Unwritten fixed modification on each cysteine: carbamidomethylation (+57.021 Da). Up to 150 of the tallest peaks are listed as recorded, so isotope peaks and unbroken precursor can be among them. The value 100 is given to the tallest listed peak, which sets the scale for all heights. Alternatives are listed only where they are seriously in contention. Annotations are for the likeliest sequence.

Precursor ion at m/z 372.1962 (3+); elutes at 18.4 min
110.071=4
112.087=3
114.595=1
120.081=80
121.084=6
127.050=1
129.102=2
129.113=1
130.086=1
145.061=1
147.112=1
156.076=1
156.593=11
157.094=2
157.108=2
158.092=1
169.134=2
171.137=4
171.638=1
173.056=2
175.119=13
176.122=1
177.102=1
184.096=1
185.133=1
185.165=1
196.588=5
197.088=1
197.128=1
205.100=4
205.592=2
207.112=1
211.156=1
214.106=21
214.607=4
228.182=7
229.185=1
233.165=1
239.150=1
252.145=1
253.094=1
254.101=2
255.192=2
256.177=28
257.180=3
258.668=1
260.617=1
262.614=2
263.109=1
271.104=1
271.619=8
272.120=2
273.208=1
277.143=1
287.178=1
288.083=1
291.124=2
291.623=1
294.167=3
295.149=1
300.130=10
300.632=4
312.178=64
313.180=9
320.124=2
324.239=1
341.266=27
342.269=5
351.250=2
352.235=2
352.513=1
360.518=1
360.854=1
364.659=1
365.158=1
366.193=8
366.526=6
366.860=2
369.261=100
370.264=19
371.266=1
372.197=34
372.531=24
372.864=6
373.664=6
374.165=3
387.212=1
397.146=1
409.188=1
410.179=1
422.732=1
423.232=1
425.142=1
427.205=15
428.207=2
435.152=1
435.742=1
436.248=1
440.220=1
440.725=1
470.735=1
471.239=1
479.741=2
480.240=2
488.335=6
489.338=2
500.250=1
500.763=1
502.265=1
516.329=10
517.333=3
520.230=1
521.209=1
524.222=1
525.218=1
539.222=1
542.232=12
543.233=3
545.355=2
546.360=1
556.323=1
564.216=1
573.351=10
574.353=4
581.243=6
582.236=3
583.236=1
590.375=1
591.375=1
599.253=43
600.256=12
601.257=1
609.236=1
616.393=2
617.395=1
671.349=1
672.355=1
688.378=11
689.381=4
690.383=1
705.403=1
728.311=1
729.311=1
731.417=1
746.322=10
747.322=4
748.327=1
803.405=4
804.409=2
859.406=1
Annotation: y1 175.119, y2 312.178, y2++ 156.593, y3 427.205, y3++ 214.106, y4 542.232, y4++ 271.619, y5 599.253, y5++ 300.130, y6 746.322, y7 859.406, y8++ 479.741, b2 256.177, b3 369.261, b3++ 185.133, b4 516.329, b4++ 258.668, b5 573.351, b5++ 287.178, b6 688.378, b7 803.405, b8++ 470.735, y1-H2O 157.108, y1-NH3 158.092, y2-H2O 294.167, y2-NH3 295.149, y3-NH3 410.179, y3-H2O++ 205.100, y3-NH3++ 205.592, y4-H2O 524.222, y4-H2O++ 262.614, y4-NH3++ 263.109, y5-H2O 581.243, y5-H2O++ 291.124, y6-H2O 728.311, y6-H2O++ 364.659, b2-NH3 239.150, b2-NH3++ 120.081, b3-H2O 351.250, b3-NH3 352.235, b5-NH3 556.323, b6-NH3 671.349, a1 129.113, a2 228.182, a3 341.266, a4 488.335, a5 545.355, precursor-H2O+++ 366.193, precursor+++ 372.197, internal GD-CO 145.061, internal GD 173.056, internal DH 253.094, internal GDD 288.083, internal FGD 320.124, internal GDDH 425.142, internal FGDD 435.152, imm H 110.071, imm R-NH3 112.087, y2++ M+1 157.094, y1 M+1 176.122, y3++ M+1 214.607, a2 M+1 229.185, b2 M+1 257.180, y4++ M+1 272.120, y5-H2O++ M+1 291.623, y5++ M+1 300.632, y2 M+1 313.180, a3 M+1 342.269, y6-H2O++ M+1 365.158, precursor-H2O+++ M+1 366.526, precursor-H2O+++ M+2 366.860, b3 M+1 370.264, b3 M+2 371.266, precursor+++ M+1 372.531, precursor+++ M+2 372.864, y3 M+1 428.207, y8++ M+1 480.240, a4 M+1 489.338, b4 M+1 517.333, y4 M+1 543.233, a5 M+1 546.360, b5 M+1 574.353, y5 M+1 600.256, y5 M+2 601.257, b6-NH3 M+1 672.355, b6 M+1 689.381, b6 M+2 690.383, y6-H2O M+1 729.311, y6 M+1 747.322, y6 M+2 748.327, b7 M+1 804.409
Peptide matches:
  RVIFGDDHR, probability 99%
Mods: none
Chemical formula: C48H75N17O14
Theoretical neutral mass: 1113.5679 Da
Measured neutral mass: 1113.567 Da
Residues whose order the peaks leave open: none

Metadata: The sample: run type: standard. MS/MS fragmentation: HCD. No biological sample was used; the peptides were synthesised.